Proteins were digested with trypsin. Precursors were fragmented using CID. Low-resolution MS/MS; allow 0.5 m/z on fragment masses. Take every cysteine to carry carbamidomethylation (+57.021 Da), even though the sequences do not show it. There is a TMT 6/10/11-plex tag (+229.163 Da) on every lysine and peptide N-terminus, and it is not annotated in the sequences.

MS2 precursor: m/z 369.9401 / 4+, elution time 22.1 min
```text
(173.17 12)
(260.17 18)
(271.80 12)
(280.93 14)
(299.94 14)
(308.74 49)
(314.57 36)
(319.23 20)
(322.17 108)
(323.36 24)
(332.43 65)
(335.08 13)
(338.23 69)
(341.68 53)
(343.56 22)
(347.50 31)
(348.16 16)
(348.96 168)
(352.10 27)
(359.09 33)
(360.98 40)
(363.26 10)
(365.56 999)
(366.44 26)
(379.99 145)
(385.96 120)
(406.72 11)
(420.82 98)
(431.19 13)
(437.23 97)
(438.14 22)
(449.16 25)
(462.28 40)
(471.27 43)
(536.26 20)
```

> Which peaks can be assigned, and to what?
322.17 -> y2, 365.56 -> parent-H2O++++, 385.96 -> b8+++, 420.82 -> b5++, 437.23 -> y3, 438.14 -> y3 M+1, 471.27 -> b6++, 536.26 -> y4

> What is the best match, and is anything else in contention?
1. DRDSHTVDFR (confidence 98%)

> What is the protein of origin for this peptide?
RNA binding motif protein 6 (Rbm6, S4R1W5), residues 157 to 166.

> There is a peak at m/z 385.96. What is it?
m/z 385.96 represents b8+++, namely the first 8 residues (DRDSHTVD), charge 3+.

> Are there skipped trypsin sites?
1 altogether: after R2.

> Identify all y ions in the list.
y2, y3 and y4.